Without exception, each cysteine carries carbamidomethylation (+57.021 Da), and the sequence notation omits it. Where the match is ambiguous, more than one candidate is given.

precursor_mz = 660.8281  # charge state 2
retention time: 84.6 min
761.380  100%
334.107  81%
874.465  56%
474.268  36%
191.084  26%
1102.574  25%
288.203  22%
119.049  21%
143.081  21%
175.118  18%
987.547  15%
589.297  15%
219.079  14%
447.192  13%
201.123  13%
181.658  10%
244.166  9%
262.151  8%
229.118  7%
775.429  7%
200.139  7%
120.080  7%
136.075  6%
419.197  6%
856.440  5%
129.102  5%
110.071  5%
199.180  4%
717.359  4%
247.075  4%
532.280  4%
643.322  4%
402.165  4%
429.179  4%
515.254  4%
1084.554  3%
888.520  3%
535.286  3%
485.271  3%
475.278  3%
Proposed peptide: SMDLLTADGEIR 99%
Precursor mass error: +1.9 ppm | Explained intensity: 76% | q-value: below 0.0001 | Protein match: Decaprenylphosphoryl-beta-D-ribose oxidase (dprE1, P9WJF1) | Observed mass: 1319.642 Da
Ion assignments: 175.118: y1, 191.084: a2, 201.123: DL-CO internal, 219.079: b2, 229.118: DL internal, 247.075: MD internal, 288.203: y2, 334.107: b3, 419.197: a4, 429.179: b4-H2O, 447.192: b4, 474.268: y4, 485.271: y9-H2O(2+), 589.297: y5, 761.380: y7, 874.465: y8, 987.547: y9, 1084.554: y10-H2O, 1102.574: y10

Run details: Organism of origin: Mycobacterium tuberculosis H37Rv. Proteolysis: trypsin. Spectra were acquired on Orbitrap Eclipse.